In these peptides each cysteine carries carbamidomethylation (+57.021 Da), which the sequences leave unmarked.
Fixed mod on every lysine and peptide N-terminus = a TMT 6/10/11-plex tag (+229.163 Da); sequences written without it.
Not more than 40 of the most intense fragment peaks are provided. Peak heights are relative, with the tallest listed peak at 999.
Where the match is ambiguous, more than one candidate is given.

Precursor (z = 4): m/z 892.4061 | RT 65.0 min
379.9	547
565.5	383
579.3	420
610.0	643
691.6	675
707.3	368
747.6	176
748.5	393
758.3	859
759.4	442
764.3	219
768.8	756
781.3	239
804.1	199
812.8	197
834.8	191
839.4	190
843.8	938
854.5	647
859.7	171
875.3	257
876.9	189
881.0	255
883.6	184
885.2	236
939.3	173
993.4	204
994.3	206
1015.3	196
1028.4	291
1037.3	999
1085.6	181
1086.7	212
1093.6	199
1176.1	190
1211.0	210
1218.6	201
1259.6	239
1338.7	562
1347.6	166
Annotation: 758.3: y6+, 379.9: y6++, 939.3: y7+ +T(ph), 748.5: y13++, 812.8: y15++ +GA, 876.9: y16++ +Q, 993.4: y18++ +M(ox)S, 1037.3: y19++ +S, 1093.6: y20++ +L, 1211.0: y22++ +AY, 579.3: b3+ +AYD, 707.3: b5+ +GA, 764.3: b6+ +G, 1218.6: b11+, 610.0: b11++, 875.3: b7-NH3+, 759.4: y6+ 13C
Interpretation: AYDGAGQPSAAYLSM(ox)SQGAVANANST(ph)PPPYER (0.50); or AYDGAGQPSAAYLSM(ox)SQGAVANANS(ph)TPPPYER (0.30); or AYDGAGQPSAAYLSM(ox)S(ph)QGAVANANSTPPPYER (0.05)
Protein match: RNA-binding protein 14 (RBM14, Q96PK6)

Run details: The sample comes from Homo sapiens. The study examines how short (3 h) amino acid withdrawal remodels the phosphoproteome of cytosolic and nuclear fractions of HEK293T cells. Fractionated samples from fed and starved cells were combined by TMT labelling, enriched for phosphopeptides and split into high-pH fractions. Recorded for this sample: strain: HEK293T; material: cells; extract: phosphopeptide enrichment (Fe-NTA); fraction: 4. Protease: trypsin. MS/MS on Orbitrap Fusion Lumos, fragmentation by CID. MS2 resolution: low (0.5 m/z tolerance).